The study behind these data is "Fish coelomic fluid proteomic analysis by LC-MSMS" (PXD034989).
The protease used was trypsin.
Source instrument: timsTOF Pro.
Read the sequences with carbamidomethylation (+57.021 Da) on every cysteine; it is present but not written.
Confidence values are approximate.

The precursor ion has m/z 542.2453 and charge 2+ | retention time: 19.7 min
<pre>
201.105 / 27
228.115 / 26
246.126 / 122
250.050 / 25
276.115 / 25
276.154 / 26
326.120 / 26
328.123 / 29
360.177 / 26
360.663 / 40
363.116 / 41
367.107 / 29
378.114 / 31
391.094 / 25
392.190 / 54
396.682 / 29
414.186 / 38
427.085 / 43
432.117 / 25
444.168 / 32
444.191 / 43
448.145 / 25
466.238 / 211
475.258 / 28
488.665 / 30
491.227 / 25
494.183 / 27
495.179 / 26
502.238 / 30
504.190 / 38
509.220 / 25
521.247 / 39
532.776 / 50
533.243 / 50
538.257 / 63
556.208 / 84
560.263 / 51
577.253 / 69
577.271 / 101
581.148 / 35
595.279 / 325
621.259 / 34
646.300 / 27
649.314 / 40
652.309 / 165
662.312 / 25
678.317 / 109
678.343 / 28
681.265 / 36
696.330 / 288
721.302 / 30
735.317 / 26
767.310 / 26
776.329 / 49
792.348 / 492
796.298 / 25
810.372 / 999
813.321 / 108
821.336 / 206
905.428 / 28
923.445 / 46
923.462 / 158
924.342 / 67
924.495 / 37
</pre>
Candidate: CINTEGSFR (confidence 99%)
Chemical formula: C44H70N14O16S | Calculated mass: 1082.4815 Da | Error: -5.0 ppm | Share of listed intensity explained: 48% | Neutral mass: 1082.476 Da | Stretches of unproven order: G6-R9
Fragment assignments: 246.13 [a2], 392.19 [y3-17], 396.68 [y7-18^2], 466.24 [y4], 533.24 [precursor-18^2], 577.27 [y5-18], 595.28 [y5], 678.32 [y6-18], 696.33 [y6], 810.37 [y7], 923.46 [y8]